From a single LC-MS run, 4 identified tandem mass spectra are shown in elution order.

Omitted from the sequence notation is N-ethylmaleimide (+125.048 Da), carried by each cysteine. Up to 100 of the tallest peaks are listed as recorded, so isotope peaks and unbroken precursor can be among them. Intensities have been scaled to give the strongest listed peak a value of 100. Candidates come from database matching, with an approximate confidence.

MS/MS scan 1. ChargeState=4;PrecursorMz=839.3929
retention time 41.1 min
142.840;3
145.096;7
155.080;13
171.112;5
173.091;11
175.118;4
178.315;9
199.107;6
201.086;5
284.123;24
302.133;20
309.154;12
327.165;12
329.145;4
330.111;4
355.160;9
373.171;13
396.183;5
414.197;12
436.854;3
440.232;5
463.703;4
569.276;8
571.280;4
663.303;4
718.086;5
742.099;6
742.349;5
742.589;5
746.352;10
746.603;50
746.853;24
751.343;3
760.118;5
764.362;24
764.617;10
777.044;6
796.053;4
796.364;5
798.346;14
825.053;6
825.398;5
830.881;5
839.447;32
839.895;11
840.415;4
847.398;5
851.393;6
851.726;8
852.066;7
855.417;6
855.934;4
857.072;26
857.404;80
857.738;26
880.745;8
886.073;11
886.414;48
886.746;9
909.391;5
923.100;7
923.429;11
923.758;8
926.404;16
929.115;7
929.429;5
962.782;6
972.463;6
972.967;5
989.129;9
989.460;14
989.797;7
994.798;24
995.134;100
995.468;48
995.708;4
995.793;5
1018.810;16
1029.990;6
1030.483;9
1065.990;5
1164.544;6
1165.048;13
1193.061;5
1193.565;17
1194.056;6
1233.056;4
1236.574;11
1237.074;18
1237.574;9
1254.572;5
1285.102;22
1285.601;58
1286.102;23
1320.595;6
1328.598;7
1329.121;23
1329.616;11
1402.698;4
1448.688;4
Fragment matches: 175.118 y1 +R | 440.232 y3 +HQ | 569.276 y4 +E | 798.346 y6 +ND | 926.404 y7 +Q | 463.703 y7^2 | 1254.572 y11 | 663.303 y12^2 +A | 855.417 y15^2 +REV | 1029.990 y18^2 +AYD | 1164.544 y21^2 +PTA | 1193.061 y22^2 +G | 1236.574 y23^2 +S | 1285.102 y24^2 +P | 857.072 y24^3 | 1328.598 y25^2 +S | 886.073 y25^3 | 994.798 y28^3 +PTQ | 173.091 b2 +AT | 302.133 b3 +E | 373.171 b4 +A | 571.280 b6 +PT | 909.391 y7-NH3 | 155.080 b2-H2O | 284.123 b3-H2O | 355.160 b4-H2O | 145.096 a2 | 309.154 int. PTQ-H2O | 327.165 int. PTQ | 329.145 int. SPSG | 414.197 int. PTQS | 1030.483 y18^2 iso1 | 1165.048 y21^2 iso1 | 1237.074 y23^2 iso1 | 1237.574 y23^2 iso2 | 1285.601 y24^2 iso1 | 1286.102 y24^2 iso2
Peptide matches:
1. ATEAPTQSPSGPTAAYDREVASGAIQNDEHQR (near certain, 99%)
Elemental formula: C138H216N44O54; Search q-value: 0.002; Order not fixed by the main ion series: A1-T2, P5-T6, P12-A14, A15-D17, R18-V20, S22-I25, N27-D28, H30-Q31

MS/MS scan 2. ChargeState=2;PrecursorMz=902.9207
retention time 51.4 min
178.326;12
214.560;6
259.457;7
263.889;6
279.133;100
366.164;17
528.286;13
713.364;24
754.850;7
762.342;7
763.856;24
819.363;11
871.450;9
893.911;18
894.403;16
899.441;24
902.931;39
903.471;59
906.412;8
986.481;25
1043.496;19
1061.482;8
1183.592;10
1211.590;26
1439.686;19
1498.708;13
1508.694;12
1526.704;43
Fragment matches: 279.133 y2 +PY | 366.164 y3 +S | 762.342 y8 | 819.363 y9 +G | 528.286 b6 | 713.364 b8 +GQ | 899.441 b9 +W | 986.481 b10 +S | 1043.496 b11 +G | 1211.590 b13 +PA | 1439.686 b16 +GGN | 1526.704 b17 +S | 763.856 b17^2 | 1508.694 b17-H2O | 754.850 b17-H2O^2 | 871.450 a9 | 1183.592 a13 | 1498.708 a17 | 893.911 prec-H2O^2
Peptide matches:
1. SRGGGLGQWSGPAGGNSPY (very likely, 90%)
Elemental formula: C77H113N25O26; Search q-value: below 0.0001; Order not fixed by the main ion series: S1-L6, G7-Q8, P12-A13, G14-N16, P18-Y19

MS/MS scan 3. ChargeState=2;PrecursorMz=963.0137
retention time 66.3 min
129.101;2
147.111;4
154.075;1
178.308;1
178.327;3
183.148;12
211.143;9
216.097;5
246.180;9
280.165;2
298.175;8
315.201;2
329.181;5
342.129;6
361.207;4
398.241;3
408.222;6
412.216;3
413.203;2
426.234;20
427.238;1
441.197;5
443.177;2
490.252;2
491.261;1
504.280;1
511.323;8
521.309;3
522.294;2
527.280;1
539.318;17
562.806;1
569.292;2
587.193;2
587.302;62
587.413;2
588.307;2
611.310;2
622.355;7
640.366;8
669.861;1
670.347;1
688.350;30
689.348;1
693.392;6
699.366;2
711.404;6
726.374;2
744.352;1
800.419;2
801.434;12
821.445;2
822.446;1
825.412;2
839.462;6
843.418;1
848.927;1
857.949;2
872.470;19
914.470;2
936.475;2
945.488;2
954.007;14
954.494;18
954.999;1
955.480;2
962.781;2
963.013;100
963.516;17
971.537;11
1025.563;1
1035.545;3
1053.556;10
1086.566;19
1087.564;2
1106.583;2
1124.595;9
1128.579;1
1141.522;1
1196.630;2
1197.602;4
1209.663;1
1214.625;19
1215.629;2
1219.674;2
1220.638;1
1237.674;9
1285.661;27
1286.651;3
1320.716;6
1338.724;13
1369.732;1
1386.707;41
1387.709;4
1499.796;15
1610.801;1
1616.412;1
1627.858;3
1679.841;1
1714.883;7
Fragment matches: 147.111 y1 +K | 246.180 y2 +V | 361.207 y3 +D | 490.252 y4 +E | 587.302 y5 +P | 688.350 y6 +T | 801.434 y7 +L | 872.470 y8 +A | 971.537 y9 +V | 1086.566 y10 +D | 1214.625 y11 +Q | 1285.661 y12 +A | 1386.707 y13 +T | 1499.796 y14 +L | 1627.858 y15 +Q | 1714.883 y16 +S | 857.949 y16^2 | 211.143 b2 +PL | 298.175 b3 +S | 426.234 b4 +Q | 539.318 b5 +L | 640.366 b6 +T | 711.404 b7 +A | 839.462 b8 +Q | 954.494 b9 +D | 1053.556 b10 +V | 1124.595 b11 +A | 1237.674 b12 +L | 1338.724 b13 +T | 1679.841 b16 +PED | 129.101 y1-H2O | 569.292 y5-H2O | 670.347 y6-H2O | 1197.602 y11-NH3 | 280.165 b3-H2O | 408.222 b4-H2O | 521.309 b5-H2O | 522.294 b5-NH3 | 622.355 b6-H2O | 693.392 b7-H2O | 821.445 b8-H2O | 936.475 b9-H2O | 1035.545 b10-H2O | 1106.583 b11-H2O | 1219.674 b12-H2O | 1220.638 b12-NH3 | 1320.716 b13-H2O | 183.148 a2 | 398.241 a4 | 511.323 a5 | 1025.563 a10 | 954.007 prec-H2O^2 | 963.013 prec^2 | 216.097 int. SQ | 329.181 int. LSQ | 342.129 int. PED | 441.197 int. PEDV | 443.177 int. TPED | 427.238 b4 iso1 | 588.307 y5 iso1 | 689.348 y6 iso1 | 822.446 b8-H2O iso1 | 963.516 prec^2 iso1 | 1087.564 y10 iso1 | 1215.629 y11 iso1 | 1387.709 y13 iso1
Peptide matches:
1. PLSQLTAQDVALTPEDVK (near certain, 99%)
Elemental formula: C84H141N21O30; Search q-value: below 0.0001; Order not fixed by the main ion series: P1-L2

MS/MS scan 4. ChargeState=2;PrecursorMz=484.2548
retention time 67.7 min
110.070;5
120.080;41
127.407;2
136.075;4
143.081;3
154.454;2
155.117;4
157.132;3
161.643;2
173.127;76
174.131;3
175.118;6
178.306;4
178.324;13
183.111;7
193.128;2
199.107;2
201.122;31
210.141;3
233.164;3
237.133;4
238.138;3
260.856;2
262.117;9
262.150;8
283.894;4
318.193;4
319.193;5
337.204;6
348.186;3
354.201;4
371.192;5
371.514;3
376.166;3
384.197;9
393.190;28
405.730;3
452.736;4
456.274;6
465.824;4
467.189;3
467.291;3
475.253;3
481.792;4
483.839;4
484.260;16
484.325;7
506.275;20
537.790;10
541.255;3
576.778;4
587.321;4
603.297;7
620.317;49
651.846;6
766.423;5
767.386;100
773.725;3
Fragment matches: 175.118 y1 +R | 262.150 y2 +S | 393.190 y3 +M | 506.275 y4 +I | 620.317 y5 +N | 767.386 y6 +F | 384.197 y6^2 | 201.122 b2 +SL | 348.186 b3 +F | 376.166 y3-NH3 | 603.297 y5-NH3 | 183.111 b2-H2O | 173.127 a2 | 475.253 prec-H2O^2 | 262.117 int. FN | 120.080 F immonium | 174.131 a2 iso1
Peptide matches:
1. SLFNIMSR (near certain, 99%)
Elemental formula: C42H70N12O12S; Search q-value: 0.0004; Order not fixed by the main ion series: S1-L2

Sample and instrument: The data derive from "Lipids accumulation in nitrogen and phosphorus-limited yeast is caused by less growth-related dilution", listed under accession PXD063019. The study covers Yarrowia lipolytica and Rhodotorula toruloides. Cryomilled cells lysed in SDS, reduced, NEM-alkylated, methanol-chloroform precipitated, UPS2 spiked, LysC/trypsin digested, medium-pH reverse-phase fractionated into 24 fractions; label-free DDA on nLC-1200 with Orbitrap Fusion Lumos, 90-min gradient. The sample: strain: IFO0880; material: cells; method: label-free data-dependent acquisition, Orbitrap Fusion Lumos. The digestion used trypsin. Fragmentation by HCD.